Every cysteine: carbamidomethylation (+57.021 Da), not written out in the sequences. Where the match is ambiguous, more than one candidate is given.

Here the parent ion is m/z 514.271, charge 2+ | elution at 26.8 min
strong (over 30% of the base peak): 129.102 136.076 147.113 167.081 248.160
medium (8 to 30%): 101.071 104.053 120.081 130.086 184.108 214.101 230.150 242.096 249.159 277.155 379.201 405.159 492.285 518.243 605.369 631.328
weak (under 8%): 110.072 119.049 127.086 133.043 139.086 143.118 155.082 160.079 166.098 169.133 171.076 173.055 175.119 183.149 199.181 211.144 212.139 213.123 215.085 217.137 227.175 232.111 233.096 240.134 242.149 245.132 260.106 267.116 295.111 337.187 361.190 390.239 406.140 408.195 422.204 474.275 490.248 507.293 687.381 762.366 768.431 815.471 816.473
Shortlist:
* QMYLLMTK: 99%
Modifications: none
Molecular formula: C46H78N10O12S2
Observed mass: 1026.527 Da
Order not shown by the fragments: Q1-M2
Fragment ions: a1 at 101.07 | imm(M) at 104.05 | y1-H2O at 129.10 | y1-NH3 at 130.09 | imm(Y) at 136.08 | y1 at 147.11 | internal-LL-CO at 199.18 | internal-MT-H2O at 215.09 | internal-LM-CO at 217.14 | internal-LL at 227.18 | y2-H2O at 230.15 | a2 at 232.11 | internal-MT at 233.10 | b2-H2O at 242.10 | internal-LM at 245.13 | y2 at 248.16 | internal-YL-CO at 249.16 | b2 at 260.11 | internal-MY-CO at 267.12 | internal-YL at 277.16 | internal-MY at 295.11 | y3-H2O at 361.19 | y3 at 379.20 | internal-YLL at 390.24 | b3-H2O at 405.16 | b3-NH3 at 406.14 | internal-MYL at 408.20 | y4-H2O at 474.28 | y4 at 492.29 | b4-H2O at 518.24 | y5 at 605.37 | b5-H2O at 631.33 | b6-H2O at 762.37 | y6 at 768.43

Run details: Proteolysis was carried out with trypsin. Data were collected on Q Exactive.